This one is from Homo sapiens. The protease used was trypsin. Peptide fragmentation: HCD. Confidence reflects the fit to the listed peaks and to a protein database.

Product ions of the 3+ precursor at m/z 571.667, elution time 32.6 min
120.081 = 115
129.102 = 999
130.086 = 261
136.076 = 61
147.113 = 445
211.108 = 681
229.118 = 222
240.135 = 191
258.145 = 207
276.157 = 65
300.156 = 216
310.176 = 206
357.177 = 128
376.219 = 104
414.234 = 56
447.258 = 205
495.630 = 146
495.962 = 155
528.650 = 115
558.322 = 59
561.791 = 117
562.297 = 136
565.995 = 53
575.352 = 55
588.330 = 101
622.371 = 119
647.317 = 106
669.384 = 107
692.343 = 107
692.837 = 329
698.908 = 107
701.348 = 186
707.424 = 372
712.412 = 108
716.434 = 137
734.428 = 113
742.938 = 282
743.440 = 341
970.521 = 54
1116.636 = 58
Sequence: [+42.0106]-SVAGLKKQFHKATQK (0.99)
Mods: acetylation on the N-terminus
Molecular formula: C77H129N23O21
Share of listed intensity explained: 76%
Bonds covered: 11 of 14
Protein match: Endophilin-A1 (SH3GL2, Q99962)
Order not shown by the fragments: K7-F9, T13-Q14
Ion assignments: [(129.102, "y1-H2O"), (211.108, "b2-H2O"), (147.113, "y1"), (707.424, "y12^2"), (743.440, "y13^2+i"), (742.938, "y13^2"), (130.086, "y1-NH3"), (229.118, "b2"), (300.156, "b3"), (258.145, "y2-NH3"), (447.258, "y4"), (495.962, "y13^3+i"), (495.630, "y13^3"), (357.177, "b4"), (622.371, "y10^2"), (120.081, "F immonium"), (528.650, "y14^3"), (734.428, "y13-NH3^2"), (712.412, "y6"), (698.908, "y12-NH3^2"), (669.384, "b12^2"), (376.219, "y3"), (558.322, "y9^2"), (575.352, "y5"), (970.521, "y8-NH3"), (565.995, "p-NH3^3")]